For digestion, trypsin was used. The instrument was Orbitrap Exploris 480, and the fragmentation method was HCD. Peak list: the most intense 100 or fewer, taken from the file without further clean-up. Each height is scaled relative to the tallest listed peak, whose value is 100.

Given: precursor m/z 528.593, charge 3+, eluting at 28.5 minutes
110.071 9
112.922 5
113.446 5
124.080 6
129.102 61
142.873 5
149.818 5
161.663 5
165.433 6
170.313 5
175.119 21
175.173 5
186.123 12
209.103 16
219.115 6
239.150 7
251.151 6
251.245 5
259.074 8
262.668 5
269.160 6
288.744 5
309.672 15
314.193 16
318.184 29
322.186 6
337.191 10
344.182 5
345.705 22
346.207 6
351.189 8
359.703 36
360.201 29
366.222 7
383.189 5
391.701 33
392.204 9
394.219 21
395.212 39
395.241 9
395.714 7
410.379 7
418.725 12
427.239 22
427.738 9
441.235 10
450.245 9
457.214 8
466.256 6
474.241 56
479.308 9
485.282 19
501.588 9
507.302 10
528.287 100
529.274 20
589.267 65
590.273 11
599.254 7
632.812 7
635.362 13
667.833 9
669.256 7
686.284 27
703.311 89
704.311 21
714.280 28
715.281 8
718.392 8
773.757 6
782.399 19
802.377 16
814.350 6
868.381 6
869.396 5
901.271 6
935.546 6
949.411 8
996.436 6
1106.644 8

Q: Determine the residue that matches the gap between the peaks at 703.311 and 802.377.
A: A gap of 99.066 fits valine (V), residue mass 99.068.

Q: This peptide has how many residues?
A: The peptide has 14 residues.

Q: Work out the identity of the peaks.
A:
  175.119 y1
  474.241 y4
  589.267 y5
  703.311 y6
  802.377 y7
  949.411 y8
  186.123 b2
  394.219 b4
  507.302 b5
  635.362 b6
  318.184 b6²⁺
  782.399 b7
  391.701 b7²⁺
  441.235 b8²⁺
  457.214 y4-NH3
  686.284 y6-NH3
  239.150 b3-H2O
  309.672 b6-NH3²⁺
  718.392 b7-CH4SO
  383.189 b7-NH3²⁺
  366.222 a4
  479.308 a5
  209.103 AH internal
  251.151 HI internal
  322.186 AHI internal
  450.245 AHIQ internal
  110.071 immonium H
  392.204 b7²⁺ isotope
  590.273 y5 isotope
  704.311 y6 isotope

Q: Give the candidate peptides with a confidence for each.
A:
1) GKAHIQM[Oxidation]VNDNGQR (99%)

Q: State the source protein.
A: 11S globulin (DARMORV10_A10P02410.1, A0A817AT64, Brassica napus), residues 366 to 379 (not unique: other genes encoding it, 4).

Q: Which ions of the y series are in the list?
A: y1, y4, y5, y6, y7 and y8.

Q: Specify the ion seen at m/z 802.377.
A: mz=802.377; ion=y7; description=the last 7 residues (VNDNGQR), charge 1+